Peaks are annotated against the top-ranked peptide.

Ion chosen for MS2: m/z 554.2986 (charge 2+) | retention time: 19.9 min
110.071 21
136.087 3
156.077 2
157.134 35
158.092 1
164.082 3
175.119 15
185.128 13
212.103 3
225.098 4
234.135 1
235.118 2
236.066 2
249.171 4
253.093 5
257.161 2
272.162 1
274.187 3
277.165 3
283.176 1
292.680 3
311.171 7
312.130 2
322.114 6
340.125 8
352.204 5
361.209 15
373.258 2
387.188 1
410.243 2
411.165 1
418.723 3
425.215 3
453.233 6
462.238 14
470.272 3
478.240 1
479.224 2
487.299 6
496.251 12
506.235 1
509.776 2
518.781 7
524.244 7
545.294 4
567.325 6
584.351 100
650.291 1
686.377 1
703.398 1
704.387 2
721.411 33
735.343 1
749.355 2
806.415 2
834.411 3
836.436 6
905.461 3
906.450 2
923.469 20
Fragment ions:
m/z 175.119: y(1)
m/z 274.187: y(2)
m/z 373.258: y(3)
m/z 487.299: y(4)
m/z 584.351: y(5)
m/z 292.680: y(5)++
m/z 721.411: y(6)
m/z 361.209: y(6)++
m/z 836.436: y(7)
m/z 418.723: y(7)++
m/z 923.469: y(8)
m/z 462.238: y(8)++
m/z 518.781: y(9)++
m/z 185.128: b(2)
m/z 272.162: b(3)
m/z 387.188: b(4)
m/z 524.244: b(5)
m/z 735.343: b(7)
m/z 834.411: b(8)
m/z 158.092: y(1)-NH3
m/z 257.161: y(2)-NH3
m/z 470.272: y(4)-NH3
m/z 567.325: y(5)-NH3
m/z 704.387: y(6)-NH3
m/z 905.461: y(8)-H2O
m/z 906.450: y(8)-NH3
m/z 453.233: y(8)-H2O++
m/z 509.776: y(9)-H2O++
m/z 506.235: b(5)-H2O
m/z 157.134: a(2)
m/z 496.251: a(5)
m/z 806.415: a(8)
m/z 545.294: precursor-H2O++
m/z 212.103: int. PN
m/z 225.098: int. DH-CO
m/z 235.118: int. HP
m/z 253.093: int. DH
m/z 311.171: int. PNV
m/z 322.114: int. SDH-H2O
m/z 340.125: int. SDH
m/z 410.243: int. PNVV
m/z 110.071: immonium H
Candidate peptides:
* ALSDHPNVVR - 99%
Mods: none
Molecular formula: C47H78N16O15
Intensity explained: 91%
Bonds covered: 9 of 9
Order taken from the database: none

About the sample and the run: Recorded for this sample: run type: standard. Acquired with HCD fragmentation. No biological sample was used; the peptides were synthesised.